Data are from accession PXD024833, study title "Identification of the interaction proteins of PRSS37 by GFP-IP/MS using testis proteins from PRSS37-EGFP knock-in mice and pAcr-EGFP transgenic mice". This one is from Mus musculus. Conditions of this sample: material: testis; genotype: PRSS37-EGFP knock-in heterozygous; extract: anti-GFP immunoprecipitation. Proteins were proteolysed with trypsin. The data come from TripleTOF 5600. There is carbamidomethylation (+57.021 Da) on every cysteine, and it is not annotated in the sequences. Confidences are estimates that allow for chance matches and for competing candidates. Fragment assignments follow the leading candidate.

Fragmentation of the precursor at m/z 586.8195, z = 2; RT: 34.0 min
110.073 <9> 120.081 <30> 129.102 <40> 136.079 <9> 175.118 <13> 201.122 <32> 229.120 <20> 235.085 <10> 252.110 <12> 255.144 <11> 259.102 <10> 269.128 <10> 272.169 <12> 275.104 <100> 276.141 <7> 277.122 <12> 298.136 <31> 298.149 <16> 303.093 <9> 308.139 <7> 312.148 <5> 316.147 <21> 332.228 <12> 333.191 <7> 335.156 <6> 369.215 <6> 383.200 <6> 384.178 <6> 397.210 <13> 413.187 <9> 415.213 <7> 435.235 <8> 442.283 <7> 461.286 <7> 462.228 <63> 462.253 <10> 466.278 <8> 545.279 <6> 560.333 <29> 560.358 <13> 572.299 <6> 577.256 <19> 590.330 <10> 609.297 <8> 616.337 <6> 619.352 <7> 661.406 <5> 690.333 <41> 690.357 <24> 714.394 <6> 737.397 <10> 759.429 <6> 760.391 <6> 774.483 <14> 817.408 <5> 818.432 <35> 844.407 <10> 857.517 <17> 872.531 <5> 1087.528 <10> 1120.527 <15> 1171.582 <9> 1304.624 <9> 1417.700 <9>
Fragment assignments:
  857.517 y7-CH4SO+
  774.483 y6+
  175.118 y1+
  252.110 b2+
  272.169 y2+
  255.144 y2-NH3+
  235.085 b2-NH3+
  110.073 imm H
  435.235 y3+
  661.406 y5+
Putative peptide: NHM[Oxidation]LLLYPR - probable
Elemental formula: C53H85N15O13S; Monoisotopic mass: 1171.6172 Da; Precursor error: +6.2 ppm; Cleavages seen: 6 of 8; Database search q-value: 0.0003; Organism: Mus musculus; Neutral mass: 1171.624 Da